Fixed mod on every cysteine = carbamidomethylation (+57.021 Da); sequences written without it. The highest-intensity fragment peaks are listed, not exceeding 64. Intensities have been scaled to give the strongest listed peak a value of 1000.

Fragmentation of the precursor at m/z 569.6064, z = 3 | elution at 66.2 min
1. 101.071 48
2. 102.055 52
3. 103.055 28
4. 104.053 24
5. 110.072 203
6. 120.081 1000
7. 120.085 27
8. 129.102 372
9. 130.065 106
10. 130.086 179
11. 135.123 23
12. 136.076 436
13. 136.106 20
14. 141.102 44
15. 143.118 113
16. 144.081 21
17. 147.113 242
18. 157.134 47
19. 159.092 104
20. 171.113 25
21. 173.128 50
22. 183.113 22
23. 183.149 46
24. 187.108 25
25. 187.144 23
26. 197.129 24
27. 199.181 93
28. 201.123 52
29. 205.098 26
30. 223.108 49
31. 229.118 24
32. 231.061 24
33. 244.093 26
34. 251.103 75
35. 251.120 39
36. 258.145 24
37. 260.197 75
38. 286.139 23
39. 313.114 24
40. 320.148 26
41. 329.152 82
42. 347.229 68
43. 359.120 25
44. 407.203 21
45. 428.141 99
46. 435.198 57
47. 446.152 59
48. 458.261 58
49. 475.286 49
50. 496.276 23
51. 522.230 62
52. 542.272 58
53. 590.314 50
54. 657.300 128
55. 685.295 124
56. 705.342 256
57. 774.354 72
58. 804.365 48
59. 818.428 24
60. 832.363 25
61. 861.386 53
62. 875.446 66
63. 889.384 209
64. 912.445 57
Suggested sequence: DYRSYFGLDDQSIK [firm, 99%]
Modifications: none | Theoretical neutral mass: 1705.7948 Da | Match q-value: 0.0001 | Neutral mass: 1705.797 Da | Stretches of unproven order: D1-R3
Annotation: 101.071 is immonium Q, 120.081 is immonium F, 129.102 is y1-H2O, 130.086 is y1-NH3, 136.076 is immonium Y, 143.118 is int GL-CO, 147.113 is y1, 171.113 is int GL, 173.128 is int SI-CO, 183.113 is int SI-H2O, 201.123 is int SI, 205.098 is int FG, 229.118 is int LD, 231.061 is int DD, 244.093 is int DQ, 251.103 is a2, 260.197 is y2, 286.139 is int GLD, 347.229 is y3, 359.120 is int DDQ, 407.203 is a3, 435.198 is b3, 446.152 is int DDQS, 458.261 is y4-NH3, 475.286 is y4, 522.230 is b4, 590.314 is y5, 657.300 is a5, 685.295 is b5, 705.342 is y6, 804.365 is a6, 818.428 is y7, 832.363 is b6, 861.386 is a7, 875.446 is y8, 889.384 is b7

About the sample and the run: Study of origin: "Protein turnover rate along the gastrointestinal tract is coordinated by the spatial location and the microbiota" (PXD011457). Sample source (organism): Mus musculus. Recorded for this sample: fraction: SAX fraction pH 3. The proteins underwent trypsin digestion. The experiment used HCD for fragmentation.